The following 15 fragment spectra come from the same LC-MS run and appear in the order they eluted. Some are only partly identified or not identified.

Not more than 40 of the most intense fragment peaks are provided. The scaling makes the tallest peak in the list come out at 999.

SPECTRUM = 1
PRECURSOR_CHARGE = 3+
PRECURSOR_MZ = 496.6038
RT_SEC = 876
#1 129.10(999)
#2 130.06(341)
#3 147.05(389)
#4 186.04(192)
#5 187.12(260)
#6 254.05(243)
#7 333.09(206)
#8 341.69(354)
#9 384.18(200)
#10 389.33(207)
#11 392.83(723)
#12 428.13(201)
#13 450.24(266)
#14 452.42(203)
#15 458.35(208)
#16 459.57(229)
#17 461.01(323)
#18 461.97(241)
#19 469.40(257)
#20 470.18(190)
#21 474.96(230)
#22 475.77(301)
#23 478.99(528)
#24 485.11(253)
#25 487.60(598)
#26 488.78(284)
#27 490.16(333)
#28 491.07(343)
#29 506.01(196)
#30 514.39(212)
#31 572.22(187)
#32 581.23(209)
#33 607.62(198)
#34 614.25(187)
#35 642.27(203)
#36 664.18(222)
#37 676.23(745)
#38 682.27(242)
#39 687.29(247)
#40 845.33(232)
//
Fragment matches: y1-H2O at 129.10 | y1 at 147.05 | b1 at 186.04 | b7(2+) at 450.24 | y8(2+) at 452.42 | y4 at 461.01 | b8(2+) at 514.39 | y5-NH3 at 572.22 | y6 at 676.23 | b5-NH3 at 682.27
First choice: [Carbamidomethyl]-KRDQNISQLNSK - doubtful, 25% or KRD[Carbamidomethyl]QNISQLNSK - doubtful, 10% or K[Carbamidomethyl]RDQNISQLNSK - doubtful, 5% or none of these - tentative, 60%
The fragments leave the site open.

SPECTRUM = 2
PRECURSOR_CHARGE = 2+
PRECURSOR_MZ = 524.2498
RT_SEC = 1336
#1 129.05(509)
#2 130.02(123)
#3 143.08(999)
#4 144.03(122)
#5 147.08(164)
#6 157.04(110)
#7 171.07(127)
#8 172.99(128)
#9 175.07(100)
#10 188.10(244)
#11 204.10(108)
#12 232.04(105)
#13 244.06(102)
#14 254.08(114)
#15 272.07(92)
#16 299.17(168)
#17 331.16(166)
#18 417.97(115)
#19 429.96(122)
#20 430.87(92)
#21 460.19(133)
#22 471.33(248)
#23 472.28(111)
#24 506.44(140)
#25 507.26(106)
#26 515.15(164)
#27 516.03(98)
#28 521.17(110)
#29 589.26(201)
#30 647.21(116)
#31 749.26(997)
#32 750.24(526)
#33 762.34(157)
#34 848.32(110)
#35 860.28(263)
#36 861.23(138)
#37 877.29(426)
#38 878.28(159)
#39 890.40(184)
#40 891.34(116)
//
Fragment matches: a1 at 143.08 | y1-H2O at 157.04 | b1 at 171.07 | y1 at 175.07 | y2 at 232.04 | b2 at 299.17 | y3 at 331.16 | y4 at 460.19 | parent-H2O(2+) at 515.15 | y5 at 589.26 | y6 at 749.26 | y6 isotope at 750.24 | y7-NH3 at 860.28 | y7-NH3 isotope at 861.23 | y7 at 877.29 | y7 isotope at 878.28
First choice: [Carbamidomethyl]-LQC[Carbamidomethyl]EEVGR - fairly confident, 90%
Explained intensity: 58%; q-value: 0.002

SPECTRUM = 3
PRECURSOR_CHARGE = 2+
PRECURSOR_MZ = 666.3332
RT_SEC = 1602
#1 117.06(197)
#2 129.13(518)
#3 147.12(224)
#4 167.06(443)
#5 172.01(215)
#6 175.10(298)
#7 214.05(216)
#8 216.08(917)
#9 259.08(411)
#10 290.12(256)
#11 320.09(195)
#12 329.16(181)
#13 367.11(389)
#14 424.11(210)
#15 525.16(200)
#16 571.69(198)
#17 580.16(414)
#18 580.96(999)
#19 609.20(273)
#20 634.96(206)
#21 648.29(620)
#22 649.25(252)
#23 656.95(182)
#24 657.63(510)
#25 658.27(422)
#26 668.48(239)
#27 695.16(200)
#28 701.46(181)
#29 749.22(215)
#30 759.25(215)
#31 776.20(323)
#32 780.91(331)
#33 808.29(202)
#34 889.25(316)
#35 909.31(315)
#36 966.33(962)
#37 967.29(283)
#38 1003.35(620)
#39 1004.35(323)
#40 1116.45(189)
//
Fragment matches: y1-H2O at 129.13 | y1 at 147.12 | b2 at 216.08 | b3 at 329.16 | y5 at 648.29 | y5 isotope at 649.25 | parent-H2O(2+) at 657.63 | parent-NH3(2+) at 658.27 | y6-NH3 at 759.25 | y6 at 776.20 | y7 at 889.25 | y8 at 1003.35 | y8 isotope at 1004.35 | y9 at 1116.45
First choice: TNINLQD[Carbamidomethyl]TNNK - leaning, 70% or none of these - doubtful, 30%

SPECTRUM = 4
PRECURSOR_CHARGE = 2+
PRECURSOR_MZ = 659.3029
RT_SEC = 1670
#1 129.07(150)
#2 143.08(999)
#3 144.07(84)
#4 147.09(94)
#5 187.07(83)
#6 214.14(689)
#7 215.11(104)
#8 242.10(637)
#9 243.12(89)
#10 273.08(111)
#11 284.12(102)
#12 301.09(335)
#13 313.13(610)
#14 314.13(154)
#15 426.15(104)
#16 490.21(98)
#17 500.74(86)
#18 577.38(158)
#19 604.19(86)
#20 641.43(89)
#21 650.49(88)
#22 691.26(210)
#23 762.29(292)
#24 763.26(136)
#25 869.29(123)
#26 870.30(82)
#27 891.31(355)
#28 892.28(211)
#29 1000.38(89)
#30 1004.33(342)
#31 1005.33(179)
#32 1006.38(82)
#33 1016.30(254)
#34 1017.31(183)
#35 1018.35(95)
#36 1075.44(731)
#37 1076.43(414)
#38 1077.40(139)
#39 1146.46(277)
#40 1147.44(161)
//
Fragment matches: y1-H2O at 129.07 | y1 at 147.09 | a2 at 273.08 | b2 at 301.09 | y9(2+) at 577.38 | y7 at 869.29 | y7 isotope at 870.30 | y8 at 1016.30 | y8 isotope at 1017.31
First choice: YHFTSDQQYK at M+1 - leaning, 65% or ANQLEDENQEK - doubtful, 5% or none of these - doubtful, 30%
More than one peptide fits the precursor and some of the fragments.

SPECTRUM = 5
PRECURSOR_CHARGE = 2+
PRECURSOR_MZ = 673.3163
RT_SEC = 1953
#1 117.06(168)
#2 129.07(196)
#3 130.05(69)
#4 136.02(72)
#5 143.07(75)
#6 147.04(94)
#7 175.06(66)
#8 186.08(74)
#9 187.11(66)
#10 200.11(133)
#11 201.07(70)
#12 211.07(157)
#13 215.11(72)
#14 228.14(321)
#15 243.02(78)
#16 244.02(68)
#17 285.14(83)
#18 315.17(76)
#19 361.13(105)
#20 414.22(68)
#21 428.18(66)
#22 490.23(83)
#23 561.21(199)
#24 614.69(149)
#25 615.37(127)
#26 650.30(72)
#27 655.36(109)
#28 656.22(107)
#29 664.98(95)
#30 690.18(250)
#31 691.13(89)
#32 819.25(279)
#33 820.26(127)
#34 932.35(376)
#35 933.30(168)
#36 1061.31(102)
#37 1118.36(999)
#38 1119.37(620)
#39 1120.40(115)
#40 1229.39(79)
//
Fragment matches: y1 at 175.06 | a2 at 200.11 | b2-NH3 at 211.07 | b2 at 228.14 | b3 at 285.14 | y2 at 361.13 | b4 at 414.22 | y3 at 490.23 | y4 at 561.21 | y10-H2O(2+) at 614.69 | y5 at 690.18 | y5 isotope at 691.13 | y6 at 819.25 | y6 isotope at 820.26 | y7 at 932.35 | y7 isotope at 933.30 | y8 at 1061.31 | y9 at 1118.36 | y9 isotope at 1119.37 | y10-NH3 at 1229.39
First choice: VQGELEEAEE[Carbamidomethyl]R - leaning, 65% or VQGELEEAE[Carbamidomethyl]ER - doubtful, 5% or none of these - doubtful, 30%
The fragments leave the site open.

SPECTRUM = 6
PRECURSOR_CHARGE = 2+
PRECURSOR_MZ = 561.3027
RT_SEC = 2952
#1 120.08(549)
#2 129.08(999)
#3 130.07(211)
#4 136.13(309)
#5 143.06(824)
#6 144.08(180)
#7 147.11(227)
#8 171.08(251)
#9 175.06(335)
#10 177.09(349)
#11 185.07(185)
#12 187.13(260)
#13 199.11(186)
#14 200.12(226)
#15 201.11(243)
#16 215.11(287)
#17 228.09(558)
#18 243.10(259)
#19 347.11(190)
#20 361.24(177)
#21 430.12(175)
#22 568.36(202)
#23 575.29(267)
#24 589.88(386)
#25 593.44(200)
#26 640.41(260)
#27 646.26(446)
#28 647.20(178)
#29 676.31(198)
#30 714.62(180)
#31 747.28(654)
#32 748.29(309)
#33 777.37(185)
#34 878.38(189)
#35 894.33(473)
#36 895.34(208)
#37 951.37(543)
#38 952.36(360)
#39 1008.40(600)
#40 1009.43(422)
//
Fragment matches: imm. F at 120.08 | a2 at 143.06 | b2 at 171.08 | y1 at 175.06 | a3 at 200.12 | b3 at 228.09 | a4 at 347.11 | y4 at 575.29 | y5 at 646.26 | y5 isotope at 647.20 | y6 at 747.28 | y6 isotope at 748.29 | y7 at 894.33 | y7 isotope at 895.34 | y8 at 951.37 | y8 isotope at 952.36 | y9 at 1008.40 | y9 isotope at 1009.43
First choice: IGGFTATE[Carbamidomethyl]LR - leaning, 70% or none of these - doubtful, 30%

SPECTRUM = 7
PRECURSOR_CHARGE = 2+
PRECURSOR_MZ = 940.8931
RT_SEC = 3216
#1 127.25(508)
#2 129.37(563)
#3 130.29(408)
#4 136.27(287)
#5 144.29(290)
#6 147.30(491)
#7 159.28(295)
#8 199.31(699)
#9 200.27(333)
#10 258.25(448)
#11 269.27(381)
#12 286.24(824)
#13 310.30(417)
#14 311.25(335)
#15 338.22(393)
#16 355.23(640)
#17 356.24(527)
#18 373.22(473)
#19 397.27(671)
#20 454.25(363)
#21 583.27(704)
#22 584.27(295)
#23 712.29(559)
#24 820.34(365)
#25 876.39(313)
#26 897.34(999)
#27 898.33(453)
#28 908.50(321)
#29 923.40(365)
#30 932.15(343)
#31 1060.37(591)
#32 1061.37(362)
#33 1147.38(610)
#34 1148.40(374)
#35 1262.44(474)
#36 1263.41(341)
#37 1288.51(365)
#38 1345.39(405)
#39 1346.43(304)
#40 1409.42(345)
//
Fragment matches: imm. Y at 136.27 | a1 at 144.29 | y1 at 147.30 | imm. W at 159.28 | a2 at 258.25 | b2 at 286.24 | y2 at 310.30 | b3-H2O at 355.23 | b3 at 373.22 | y3 at 397.27 | b4-H2O at 454.25 | y4 at 583.27 | y4 isotope at 584.27 | y5 at 712.29 | y7 at 897.34 | y7 isotope at 898.33 | parent-H2O(2+) at 932.15 | y8 at 1060.37 | y8 isotope at 1061.37 | y9 at 1147.38 | y9 isotope at 1148.40 | y10 at 1262.44 | y10 isotope at 1263.41 | y11 at 1409.42
First choice: [Carbamidomethyl]-NNSVM[Oxidation]DSYGQEWSYK - leaning, 70% or none of these - doubtful, 30%

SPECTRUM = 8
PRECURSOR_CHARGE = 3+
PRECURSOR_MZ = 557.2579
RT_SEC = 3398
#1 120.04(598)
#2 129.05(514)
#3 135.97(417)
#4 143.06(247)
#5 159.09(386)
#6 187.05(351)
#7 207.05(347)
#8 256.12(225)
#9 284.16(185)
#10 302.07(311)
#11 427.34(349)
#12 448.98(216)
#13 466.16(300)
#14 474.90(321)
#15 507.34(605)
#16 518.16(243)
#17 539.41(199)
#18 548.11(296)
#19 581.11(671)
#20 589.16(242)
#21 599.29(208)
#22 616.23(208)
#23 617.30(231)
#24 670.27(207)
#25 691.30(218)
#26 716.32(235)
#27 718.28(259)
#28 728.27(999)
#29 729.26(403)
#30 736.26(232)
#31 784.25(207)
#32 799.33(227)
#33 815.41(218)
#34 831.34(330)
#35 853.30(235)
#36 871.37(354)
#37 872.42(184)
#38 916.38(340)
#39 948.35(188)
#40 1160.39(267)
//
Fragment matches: imm. F at 120.04 | y1-H2O at 129.05 | a2 at 159.09 | b2 at 187.05 | b3-H2O at 284.16 | b3 at 302.07 | y5 at 518.16 | y6 at 589.16 | y7-H2O at 718.28 | y7 at 736.26
First choice: DADVINSAM[Oxidation]FAAENGK at M+1 - fairly confident, 85% or none of these - doubtful, 15%
Explained intensity: 26%; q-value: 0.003

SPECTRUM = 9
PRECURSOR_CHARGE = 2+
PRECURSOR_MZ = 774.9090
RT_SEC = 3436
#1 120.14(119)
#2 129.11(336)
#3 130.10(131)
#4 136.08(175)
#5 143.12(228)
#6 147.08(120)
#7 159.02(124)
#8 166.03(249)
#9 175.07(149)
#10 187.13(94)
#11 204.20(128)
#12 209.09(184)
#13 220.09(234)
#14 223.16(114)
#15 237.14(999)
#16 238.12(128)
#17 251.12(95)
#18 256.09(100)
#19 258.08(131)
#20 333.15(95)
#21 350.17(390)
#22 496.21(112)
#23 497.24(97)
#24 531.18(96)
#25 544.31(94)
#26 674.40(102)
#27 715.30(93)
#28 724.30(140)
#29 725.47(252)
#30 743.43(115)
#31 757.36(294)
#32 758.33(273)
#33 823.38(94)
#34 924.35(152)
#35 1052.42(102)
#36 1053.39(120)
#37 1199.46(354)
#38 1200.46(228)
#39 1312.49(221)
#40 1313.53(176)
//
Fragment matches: imm. F at 120.14 | y1-H2O at 129.11 | imm. Y at 136.08 | y1 at 147.08 | a2 at 209.09 | b2 at 237.14 | y2 at 333.15 | b3 at 350.17 | y3 at 496.21 | y5 at 724.30 | y11(2+) at 725.47 | y6 at 823.38 | y7 at 924.35 | y8 at 1052.42 | b9 at 1053.39 | y9 at 1199.46 | y9 isotope at 1200.46 | y10 at 1312.49 | y10 isotope at 1313.53
First choice: VHIFQTVDLYE[Carbamidomethyl]K - leaning, 70% or none of these - doubtful, 30%

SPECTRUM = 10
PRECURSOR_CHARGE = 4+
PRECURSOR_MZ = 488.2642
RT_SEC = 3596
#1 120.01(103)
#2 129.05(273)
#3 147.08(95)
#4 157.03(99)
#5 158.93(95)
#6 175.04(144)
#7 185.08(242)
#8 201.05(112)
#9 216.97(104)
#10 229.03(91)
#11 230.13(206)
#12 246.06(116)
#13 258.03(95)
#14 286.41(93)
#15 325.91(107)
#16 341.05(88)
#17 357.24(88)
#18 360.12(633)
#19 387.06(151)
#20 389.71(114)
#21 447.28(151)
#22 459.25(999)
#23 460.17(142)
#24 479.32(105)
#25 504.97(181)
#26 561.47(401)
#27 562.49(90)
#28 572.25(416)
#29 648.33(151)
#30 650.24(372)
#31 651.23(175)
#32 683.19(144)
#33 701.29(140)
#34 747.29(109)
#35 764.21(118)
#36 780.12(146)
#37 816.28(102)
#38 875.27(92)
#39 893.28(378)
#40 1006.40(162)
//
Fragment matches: y1-H2O or y2(2+) at 157.03 | b1 at 158.93 | y1 at 175.04 | a2 at 230.13 | b2 at 258.03 | y5(2+) at 325.91 | b3 at 387.06 | y6(2+) at 389.71 | y7(2+) at 447.28 | y8(2+) at 504.97 | y9(2+) at 561.47 | y5 at 650.24 | y5 isotope at 651.23 | y7 at 893.28
First choice: [Carbamidomethyl]-TVELDTLLDDKPIQHR - leaning, 65% or TVE[Carbamidomethyl]LDTLLDDKPIQHR - doubtful, 5% or none of these - doubtful, 30%
The fragments leave the site open.

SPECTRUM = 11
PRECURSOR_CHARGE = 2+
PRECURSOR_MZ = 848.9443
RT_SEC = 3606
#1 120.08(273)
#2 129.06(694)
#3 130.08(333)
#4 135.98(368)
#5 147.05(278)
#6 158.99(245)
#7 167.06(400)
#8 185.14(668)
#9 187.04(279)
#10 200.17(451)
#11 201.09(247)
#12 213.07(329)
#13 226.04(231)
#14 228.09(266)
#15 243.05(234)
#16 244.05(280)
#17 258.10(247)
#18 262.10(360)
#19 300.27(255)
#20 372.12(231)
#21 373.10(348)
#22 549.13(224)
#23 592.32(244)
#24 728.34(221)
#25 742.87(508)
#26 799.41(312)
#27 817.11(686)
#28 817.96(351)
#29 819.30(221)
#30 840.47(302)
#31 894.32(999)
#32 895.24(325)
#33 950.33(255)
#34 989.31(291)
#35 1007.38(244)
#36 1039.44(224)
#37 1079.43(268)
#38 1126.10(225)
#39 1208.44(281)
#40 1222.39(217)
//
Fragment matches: y1-H2O at 129.06 | y1 at 147.05 | a2 at 185.14 | b2 at 213.07 | y2-H2O at 244.05 | y2 at 262.10 | b3 at 300.27 | y3-H2O at 372.12 | y9(2+) at 592.32 | y12(2+) at 742.87 | y13(2+) at 799.41 | b7-H2O at 819.30 | b8 at 950.33 | y8 at 989.31 | b9 at 1079.43 | b10 at 1208.44
First choice: VISLTH[Carbamidomethyl]ELEEVQDK - leaning, 65% or none of these - doubtful, 35%

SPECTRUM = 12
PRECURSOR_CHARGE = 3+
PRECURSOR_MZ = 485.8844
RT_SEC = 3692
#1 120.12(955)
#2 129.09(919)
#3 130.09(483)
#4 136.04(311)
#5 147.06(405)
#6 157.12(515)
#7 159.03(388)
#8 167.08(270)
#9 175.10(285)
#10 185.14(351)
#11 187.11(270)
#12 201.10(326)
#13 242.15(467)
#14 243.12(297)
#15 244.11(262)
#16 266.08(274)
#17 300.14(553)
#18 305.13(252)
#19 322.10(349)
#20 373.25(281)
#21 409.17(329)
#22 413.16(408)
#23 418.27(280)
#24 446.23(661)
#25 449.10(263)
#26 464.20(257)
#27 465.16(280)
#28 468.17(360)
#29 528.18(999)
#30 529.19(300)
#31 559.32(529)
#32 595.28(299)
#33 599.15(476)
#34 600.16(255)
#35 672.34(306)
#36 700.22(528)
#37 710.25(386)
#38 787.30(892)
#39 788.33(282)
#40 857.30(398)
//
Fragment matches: imm. F at 120.12 | y1-H2O at 129.09 | imm. Y at 136.04 | y1 at 147.06 | imm. W at 159.03 | a1 at 167.08 | b2 at 266.08 | b5(2+) at 300.14 | y3 at 409.17 | b3 at 413.16 | y7(2+) at 465.16 | b4 at 528.18 | b4 isotope at 529.19 | y4 at 595.28 | b5 at 599.15 | y5 at 710.25 | y6 at 857.30
First choice: [Carbamidomethyl]-HAM[Oxidation]DAFDWYVK - tentative, 50% or H[Carbamidomethyl]AM[Oxidation]DAFDWYVK - doubtful, 20% or none of these - doubtful, 30%
The fragments leave the site open.

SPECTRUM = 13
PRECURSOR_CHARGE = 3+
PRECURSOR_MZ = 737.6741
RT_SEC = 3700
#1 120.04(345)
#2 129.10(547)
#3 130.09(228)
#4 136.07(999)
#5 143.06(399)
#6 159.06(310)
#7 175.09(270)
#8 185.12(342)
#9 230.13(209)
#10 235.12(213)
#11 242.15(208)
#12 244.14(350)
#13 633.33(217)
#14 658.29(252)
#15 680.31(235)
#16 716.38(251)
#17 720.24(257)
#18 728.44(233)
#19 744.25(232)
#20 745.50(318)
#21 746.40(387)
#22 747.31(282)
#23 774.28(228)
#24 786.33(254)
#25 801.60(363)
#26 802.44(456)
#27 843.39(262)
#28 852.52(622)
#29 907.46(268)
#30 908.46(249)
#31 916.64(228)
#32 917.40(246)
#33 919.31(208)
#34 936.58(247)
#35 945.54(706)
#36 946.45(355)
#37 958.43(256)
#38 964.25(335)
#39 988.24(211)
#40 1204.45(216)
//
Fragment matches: imm. Y at 136.07 | b2 at 159.06 | y1 at 175.09 | y5 at 658.29 | y6 at 786.33 | y13(2+) at 801.60 | y14-H2O(2+) at 843.39 | y14(2+) at 852.52 | y15(2+) at 917.40 | y16-H2O(2+) at 936.58 | y16(2+) at 945.54
First choice: GTYGETGEDDDE[Carbamidomethyl]VKELLQR - doubtful, 10% or GTYGETGEDDD[Carbamidomethyl]EVKELLQR - doubtful, 5% or GTYGETGED[Carbamidomethyl]DDEVKELLQR - doubtful, 5% or GTYGETGEDD[Carbamidomethyl]DEVKELLQR - doubtful, 5% or none of these - leaning, 75%
The fragments leave the site open.

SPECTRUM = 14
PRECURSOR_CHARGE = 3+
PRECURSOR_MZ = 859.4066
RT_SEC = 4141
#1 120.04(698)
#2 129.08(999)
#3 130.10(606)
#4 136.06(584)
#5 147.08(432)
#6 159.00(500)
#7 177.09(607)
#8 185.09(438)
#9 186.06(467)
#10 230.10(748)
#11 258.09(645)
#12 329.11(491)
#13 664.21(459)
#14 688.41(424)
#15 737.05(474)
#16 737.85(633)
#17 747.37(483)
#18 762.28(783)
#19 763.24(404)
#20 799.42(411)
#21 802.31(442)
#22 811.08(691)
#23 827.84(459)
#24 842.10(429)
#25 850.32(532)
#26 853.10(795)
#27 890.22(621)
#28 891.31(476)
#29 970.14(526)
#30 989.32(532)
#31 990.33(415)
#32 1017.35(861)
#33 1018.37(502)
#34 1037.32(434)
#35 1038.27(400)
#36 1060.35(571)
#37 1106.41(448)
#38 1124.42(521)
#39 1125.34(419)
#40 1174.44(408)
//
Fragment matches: b1 at 159.00 | a2 at 230.10 | b2 at 258.09 | b3 at 329.11 | y7 at 762.28 | y7 isotope at 763.24 | y8 at 890.22 | y9 at 989.32 | y9 isotope at 990.33 | y10 at 1060.35 | y22(2+) at 1124.42
First choice: [Carbamidomethyl]-TVAAATQTLC[Carbamidomethyl]DAANAAVQGNASEER - doubtful, 35% or none of these - leaning, 65%

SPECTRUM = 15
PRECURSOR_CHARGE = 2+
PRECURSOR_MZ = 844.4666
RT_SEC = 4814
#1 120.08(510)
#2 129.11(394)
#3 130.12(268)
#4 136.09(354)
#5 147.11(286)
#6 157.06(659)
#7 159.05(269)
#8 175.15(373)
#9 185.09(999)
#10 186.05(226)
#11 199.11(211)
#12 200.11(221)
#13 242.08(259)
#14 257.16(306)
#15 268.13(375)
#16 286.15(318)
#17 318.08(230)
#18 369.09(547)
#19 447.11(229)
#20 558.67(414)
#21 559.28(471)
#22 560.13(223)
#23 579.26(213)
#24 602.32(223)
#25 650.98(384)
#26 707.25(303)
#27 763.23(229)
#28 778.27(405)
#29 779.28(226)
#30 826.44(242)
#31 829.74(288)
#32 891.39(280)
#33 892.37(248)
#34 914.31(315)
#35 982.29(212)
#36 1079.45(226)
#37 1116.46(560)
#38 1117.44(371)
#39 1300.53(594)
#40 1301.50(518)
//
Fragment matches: imm. F at 120.08 | y1-H2O at 129.11 | y1 at 147.11 | a2 at 157.06 | imm. W at 159.05 | b2 at 185.09 | b3-H2O at 268.13 | b3 at 286.15 | b4-H2O at 369.09 | y9(2+) at 559.28 | y4 at 579.26 | y10(2+) at 602.32 | y11(2+) at 650.98 | y5 at 707.25 | y6 at 778.27 | y7 at 891.39 | y9 at 1116.46 | y9 isotope at 1117.44 | y11 at 1300.53 | y11 isotope at 1301.50
First choice: AITTPSPQIAQWFVK at M+1 - confident, 99%
Explained intensity: 62%; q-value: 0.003

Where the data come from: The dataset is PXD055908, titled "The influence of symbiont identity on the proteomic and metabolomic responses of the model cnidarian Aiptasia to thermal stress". The sample under study is from Exaiptasia diaphana. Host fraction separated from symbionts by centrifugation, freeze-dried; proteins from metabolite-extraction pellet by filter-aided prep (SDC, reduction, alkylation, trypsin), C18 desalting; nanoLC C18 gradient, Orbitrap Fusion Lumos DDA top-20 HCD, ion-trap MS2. Conditions of this sample: material: host tissue fraction (symbionts removed). The digesting enzyme was trypsin. Mass spectrometer Orbitrap Fusion Lumos, fragmentation HCD. Fragment masses are of low resolution, good to about 0.5 m/z.